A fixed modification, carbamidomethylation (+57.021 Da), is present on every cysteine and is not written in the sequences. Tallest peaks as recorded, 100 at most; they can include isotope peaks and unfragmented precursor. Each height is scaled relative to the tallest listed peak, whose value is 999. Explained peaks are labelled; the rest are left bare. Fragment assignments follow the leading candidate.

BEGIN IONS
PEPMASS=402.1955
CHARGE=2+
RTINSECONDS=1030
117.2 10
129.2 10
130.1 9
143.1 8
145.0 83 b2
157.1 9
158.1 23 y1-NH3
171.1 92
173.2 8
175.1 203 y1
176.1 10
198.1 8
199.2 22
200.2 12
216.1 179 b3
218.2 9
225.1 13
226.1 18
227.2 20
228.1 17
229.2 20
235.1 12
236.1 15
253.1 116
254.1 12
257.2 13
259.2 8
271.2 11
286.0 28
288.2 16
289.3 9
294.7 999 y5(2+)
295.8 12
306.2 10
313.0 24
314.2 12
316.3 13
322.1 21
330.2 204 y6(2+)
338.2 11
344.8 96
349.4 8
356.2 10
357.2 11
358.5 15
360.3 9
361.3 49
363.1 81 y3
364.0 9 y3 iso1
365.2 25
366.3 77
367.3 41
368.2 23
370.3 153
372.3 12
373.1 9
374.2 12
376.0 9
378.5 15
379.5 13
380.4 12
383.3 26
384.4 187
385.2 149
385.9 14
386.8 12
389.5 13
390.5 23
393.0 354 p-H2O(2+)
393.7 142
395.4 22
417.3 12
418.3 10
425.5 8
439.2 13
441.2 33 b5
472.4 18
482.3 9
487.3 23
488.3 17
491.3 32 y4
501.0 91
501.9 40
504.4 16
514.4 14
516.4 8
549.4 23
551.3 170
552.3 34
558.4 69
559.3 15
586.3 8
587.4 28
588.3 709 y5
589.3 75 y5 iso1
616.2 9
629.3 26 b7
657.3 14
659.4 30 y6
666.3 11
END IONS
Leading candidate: SGAPQGMR
Probability correct: 0.99
Mods: none; Formula: C31H54N12O11S; Calculated mass: 802.3756 Da; Error: +1.1 ppm; Share of listed intensity explained: 55%; Bonds covered: 5 of 7; Order not fixed by the main ion series: S1-G2, G6-M7

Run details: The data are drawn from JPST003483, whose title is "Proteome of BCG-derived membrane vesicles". This one is from Mycobacterium tuberculosis variant bovis BCG. Sample conditions: strain: BCG; material: membrane vesicles; extract: SDS-PAGE in-gel tryptic digest. Protein cleavage by trypsin. The data come from LTQ Orbitrap Velos Pro. Fragment masses are of low resolution, good to about 0.5 m/z.